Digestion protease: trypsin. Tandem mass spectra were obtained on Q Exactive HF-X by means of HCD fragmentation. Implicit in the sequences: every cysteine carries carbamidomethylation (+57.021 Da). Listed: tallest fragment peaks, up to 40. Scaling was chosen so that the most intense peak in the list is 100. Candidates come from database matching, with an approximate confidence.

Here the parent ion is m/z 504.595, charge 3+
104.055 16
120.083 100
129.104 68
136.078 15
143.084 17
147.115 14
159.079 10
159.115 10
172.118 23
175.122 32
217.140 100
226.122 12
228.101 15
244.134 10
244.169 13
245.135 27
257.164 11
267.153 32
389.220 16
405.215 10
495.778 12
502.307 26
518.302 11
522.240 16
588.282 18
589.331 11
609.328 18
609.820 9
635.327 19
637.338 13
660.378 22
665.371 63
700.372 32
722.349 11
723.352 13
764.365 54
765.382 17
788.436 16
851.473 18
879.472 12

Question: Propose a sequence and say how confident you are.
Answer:
1) FFDADKQAALTER | 99%

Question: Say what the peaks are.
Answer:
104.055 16 n/a
120.083 100 imm F
129.104 68 n/a
136.078 15 n/a
143.084 17 n/a
147.115 14 n/a
159.079 10 n/a
159.115 10 n/a
172.118 23 n/a
175.122 32 y1
217.140 100 n/a
226.122 12 n/a
228.101 15 n/a
244.134 10 n/a
244.169 13 n/a
245.135 27 n/a
257.164 11 n/a
267.153 32 a2
389.220 16 n/a
405.215 10 y3
495.778 12 n/a
502.307 26 n/a
518.302 11 y4
522.240 16 n/a
588.282 18 n/a
589.331 11 n/a
609.328 18 n/a
609.820 9 n/a
635.327 19 n/a
637.338 13 n/a
660.378 22 y6
665.371 63 n/a
700.372 32 n/a
722.349 11 n/a
723.352 13 n/a
764.365 54 n/a
765.382 17 n/a
788.436 16 y7
851.473 18 n/a
879.472 12 n/a